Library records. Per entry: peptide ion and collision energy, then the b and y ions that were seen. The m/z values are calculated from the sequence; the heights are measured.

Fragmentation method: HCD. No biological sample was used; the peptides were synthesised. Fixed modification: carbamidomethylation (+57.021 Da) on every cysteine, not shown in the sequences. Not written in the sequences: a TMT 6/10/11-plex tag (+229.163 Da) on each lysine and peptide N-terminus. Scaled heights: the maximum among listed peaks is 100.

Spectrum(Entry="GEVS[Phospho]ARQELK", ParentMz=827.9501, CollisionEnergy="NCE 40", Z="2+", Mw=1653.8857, moz=[287.192,376.276,416.234,451.785,487.303,489.360,515.303,618.402,746.461,902.562,973.599], int=[25,78,100,7,44,57,32,25,32,9,27], annotation=["b1","y1","b2","y5²⁺","y6²⁺","y2","b3","y3","y4","y5","y6"])

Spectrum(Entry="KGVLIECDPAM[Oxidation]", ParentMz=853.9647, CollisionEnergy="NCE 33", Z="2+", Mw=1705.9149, moz=[166.053,237.090,334.143,449.170,485.347,549.868,587.428,629.883,644.450,687.397,735.923,743.518,771.442,856.602,969.686,1098.729,1258.759,1373.786], int=[13,9,35,4,12,14,7,6,2,100,7,7,12,10,7,7,2,16], annotation=["y1","y2","y3","y4","b5²⁺","b6²⁺","b1","b7²⁺","b2","b8²⁺","b9²⁺","b3","b10²⁺","b4","b5","b6","b7","b8"])

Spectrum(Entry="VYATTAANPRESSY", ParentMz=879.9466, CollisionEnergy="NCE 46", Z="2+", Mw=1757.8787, moz=[182.081,269.113,329.239,492.302,563.339,641.289,664.387,738.342,765.434,836.472,852.385,907.509,923.422,994.459,1021.552,1095.506,1196.554,1267.591,1430.655], int=[12,11,100,58,36,2,23,26,25,20,4,11,5,5,6,3,4,8,3], annotation=["y1","y2","b1","b2","b3","y5","b4","y6","b5","b6","y7","b7","y8","y9","b8","y10","y11","y12","y13"])

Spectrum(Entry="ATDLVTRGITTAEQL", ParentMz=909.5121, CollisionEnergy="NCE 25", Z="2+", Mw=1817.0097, moz=[132.102,260.160,301.207,389.203,402.255,460.240,517.282,561.288,578.848,629.372,630.366,662.336,679.896,715.414,729.434,779.936,830.482,843.965,986.583,1089.590,1156.689,1188.658,1257.736,1301.742,1429.821,1517.817,1558.864], int=[2,11,12,5,4,3,55,5,3,7,6,6,5,9,10,61,6,100,6,6,8,7,3,35,4,7,6], annotation=["y1","y2","b1","y3","b2","y4","b3","y5","b9²⁺","b10²⁺","b4","y6","b11²⁺","b12²⁺","b5","b13²⁺","b6","b14²⁺","b7","y10","b9","y11","b10","y12","b12","y14","b13"])

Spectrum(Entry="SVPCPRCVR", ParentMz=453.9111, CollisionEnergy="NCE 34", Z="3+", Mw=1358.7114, moz=[175.119,274.187,317.202,344.190,416.271,434.218,463.758,472.731,513.323,522.266,543.773,593.307,673.354,687.372], int=[25,3,9,9,100,10,8,12,2,6,13,15,8,2], annotation=["y1","y2","b1","y5²⁺","b2","y3","b6²⁺","y7²⁺","b3","y8²⁺","b7²⁺","b8²⁺","b4","y5"])

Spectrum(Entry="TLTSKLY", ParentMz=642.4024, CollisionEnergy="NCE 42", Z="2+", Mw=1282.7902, moz=[331.218,444.302,495.323,545.350,551.865,632.382,652.423,739.455,840.503,953.587], int=[100,59,42,47,11,27,20,27,26,16], annotation=["b1","b2","b5²⁺","b3","b6²⁺","b4","y3","y4","y5","y6"])